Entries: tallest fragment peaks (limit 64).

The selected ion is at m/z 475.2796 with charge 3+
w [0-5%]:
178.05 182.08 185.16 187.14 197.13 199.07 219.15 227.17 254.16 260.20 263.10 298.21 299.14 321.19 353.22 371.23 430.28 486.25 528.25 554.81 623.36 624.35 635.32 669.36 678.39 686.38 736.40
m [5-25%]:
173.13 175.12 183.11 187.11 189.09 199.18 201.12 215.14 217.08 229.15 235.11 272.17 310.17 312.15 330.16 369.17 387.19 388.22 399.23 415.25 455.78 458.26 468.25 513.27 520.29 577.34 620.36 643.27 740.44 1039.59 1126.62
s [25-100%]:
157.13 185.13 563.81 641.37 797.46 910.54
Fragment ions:
157.13	a2+
173.13	int IS-CO
183.11	int IS-H2O
185.13	b2+
189.09	int SE-CO
197.13	int VP
199.07	int SE-H2O
199.18	int LI-CO
201.12	int IS
217.08	int SE
227.17	int LI
254.16	int PR
298.21	b3+
312.15	int ISE-H2O
321.19	y6++
330.16	int ISE
387.19	int SELG
388.22	y4+
399.23	y8++
455.78	y9++
520.29	y10++
554.81	y11-H2O++
563.81	y11++
620.36	y12++
623.36	y6-H2O+
624.35	y6-NH3+
641.37	y6+
740.44	y7+
797.46	y8+
910.54	y9+
1039.59	y10+
1126.62	y11+
Proposed sequence: ALISELGVPRPGSK
Estimated probability: 0.99
Molecular formula: C63H110N18O19
Precursor mass error: -1.7 ppm
Measured neutral mass: 1422.817 Da
Stretches of unproven order: A1-L2, P9-R10, P11-K14

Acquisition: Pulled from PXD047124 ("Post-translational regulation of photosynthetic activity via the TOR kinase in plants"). Material from Nicotiana benthamiana was analysed. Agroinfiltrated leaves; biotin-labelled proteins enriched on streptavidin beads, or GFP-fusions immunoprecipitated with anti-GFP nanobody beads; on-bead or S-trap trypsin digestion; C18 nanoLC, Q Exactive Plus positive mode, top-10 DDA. Experimental condition: material: leaf; treatment: biotin labelling; extract: streptavidin enrichment of biotinylated proteins. Digestion: trypsin. Fragmentation method: HCD.